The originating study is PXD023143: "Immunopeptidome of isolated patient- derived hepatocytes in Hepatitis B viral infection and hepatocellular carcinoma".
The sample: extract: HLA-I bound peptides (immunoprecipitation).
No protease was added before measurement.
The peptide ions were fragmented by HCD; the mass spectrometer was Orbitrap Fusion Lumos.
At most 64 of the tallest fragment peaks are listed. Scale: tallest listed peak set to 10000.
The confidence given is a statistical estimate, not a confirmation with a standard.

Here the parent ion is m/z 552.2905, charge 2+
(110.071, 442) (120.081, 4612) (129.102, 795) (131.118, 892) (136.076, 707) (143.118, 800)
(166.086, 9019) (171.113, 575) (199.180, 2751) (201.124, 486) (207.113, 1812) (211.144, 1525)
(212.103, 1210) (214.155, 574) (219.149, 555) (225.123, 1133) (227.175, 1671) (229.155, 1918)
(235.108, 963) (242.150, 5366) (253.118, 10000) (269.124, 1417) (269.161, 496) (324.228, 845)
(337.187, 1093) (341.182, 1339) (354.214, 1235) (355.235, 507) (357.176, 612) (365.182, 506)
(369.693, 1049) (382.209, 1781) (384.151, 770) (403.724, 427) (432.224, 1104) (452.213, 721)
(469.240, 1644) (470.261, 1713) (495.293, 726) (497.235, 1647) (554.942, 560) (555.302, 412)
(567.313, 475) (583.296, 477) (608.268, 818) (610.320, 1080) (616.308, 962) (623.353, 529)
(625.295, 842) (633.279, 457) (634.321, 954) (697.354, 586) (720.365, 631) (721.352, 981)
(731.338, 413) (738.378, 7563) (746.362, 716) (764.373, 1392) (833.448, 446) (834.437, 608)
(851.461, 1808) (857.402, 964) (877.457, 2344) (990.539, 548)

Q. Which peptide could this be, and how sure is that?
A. IQIDPNGLSF, probability 99%

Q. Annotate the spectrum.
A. 120.081 [immonium F] | 143.118 [internal GL-CO] | 166.086 [y1] | 171.113 [internal GL] | 201.124 [internal LS] | 212.103 [internal PN] | 214.155 [a2] | 225.123 [b2-NH3] | 235.108 [y2-H2O] | 242.150 [b2] | 253.118 [y2] | 269.124 [internal PNG] | 355.235 [b3] | 357.176 [internal QID] | 382.209 [internal PNGL] | 384.151 [internal DPNG] | 469.240 [internal PNGLS] | 470.261 [b4] | 567.313 [b5] | 616.308 [y6-H2O] | 634.321 [y6] | 720.365 [b7-H2O] | 721.352 [b7-NH3] | 731.338 [y7-H2O] | 738.378 [b7] | 833.448 [b8-H2O] | 834.437 [b8-NH3] | 851.461 [b8]

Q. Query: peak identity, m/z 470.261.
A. mz=470.261; ion=b4; description=the first 4 residues (IQID), charge 1+

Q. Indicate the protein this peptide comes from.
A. Kininogen-1 (KNG1, P01042), residues 591 to 600.

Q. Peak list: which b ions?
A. b2, b3, b4, b5, b7 and b8.